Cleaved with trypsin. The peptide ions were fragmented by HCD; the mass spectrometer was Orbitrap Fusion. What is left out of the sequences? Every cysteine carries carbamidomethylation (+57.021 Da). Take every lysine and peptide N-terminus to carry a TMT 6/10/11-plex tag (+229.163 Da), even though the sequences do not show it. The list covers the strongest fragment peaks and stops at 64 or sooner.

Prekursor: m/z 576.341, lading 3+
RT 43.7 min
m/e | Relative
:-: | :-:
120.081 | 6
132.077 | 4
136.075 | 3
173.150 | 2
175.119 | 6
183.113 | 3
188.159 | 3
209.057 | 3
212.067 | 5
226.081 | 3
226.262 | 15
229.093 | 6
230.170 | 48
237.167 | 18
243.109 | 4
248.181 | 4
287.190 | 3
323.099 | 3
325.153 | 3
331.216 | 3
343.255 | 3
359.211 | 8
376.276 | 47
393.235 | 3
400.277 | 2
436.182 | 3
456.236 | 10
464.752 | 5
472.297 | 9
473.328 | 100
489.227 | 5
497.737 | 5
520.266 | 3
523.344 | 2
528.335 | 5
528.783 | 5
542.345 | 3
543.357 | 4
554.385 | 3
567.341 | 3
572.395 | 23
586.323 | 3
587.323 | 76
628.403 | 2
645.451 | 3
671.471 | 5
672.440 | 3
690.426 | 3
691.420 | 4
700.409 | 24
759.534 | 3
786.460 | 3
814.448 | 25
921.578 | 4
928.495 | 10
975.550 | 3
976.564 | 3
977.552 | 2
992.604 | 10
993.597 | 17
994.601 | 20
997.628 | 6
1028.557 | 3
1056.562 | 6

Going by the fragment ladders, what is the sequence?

The 3+ precursor ion, m/z 576.341, has neutral mass 1726.001 Da.

Reading the y ions from the C-terminus, with water plus a proton (19.018) as the start:
y1 376.276: +357.258 = K(+229.16)
y2 473.328: +97.052 = P
y3 572.395: +99.067 = V
y4 671.471: +99.076 = V
MH+ exceeds the last y ion by 1055.54, corresponding to a gap that this step does not resolve

In the b series, reading runs from the N-terminus and begins at a proton (1.007):
b1 359.211: +358.204 = E with the terminal +229.16
b2 472.297: +113.086 = L/I
b3 587.323: +115.026 = D
b4 700.409: +113.086 = L/I
b5 814.448: +114.039 = N
b6 928.495: +114.047 = N
b7 1056.562: +128.067 = Q

ELDINNQVVPK, calculated mass 1726.003 Da, is the peptide that was matched. The masses do not tell L from I, so that choice is not read from the ladders.

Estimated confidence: confident, 99%
Identified fragments: {"internal-NN": 229.093, "whole tag": 230.170, "y2++": 237.167, "internal-NQ": 243.109, "a1": 331.216, "b1": 359.211, "y1": 376.276, "b2": 472.297, "y2": 473.328, "y3-H2O": 554.385, "y3": 572.395, "b3": 587.323, "y4": 671.471, "b4": 700.409, "a5": 786.460, "b5": 814.448, "b6": 928.495, "a7": 1028.557, "b7": 1056.562}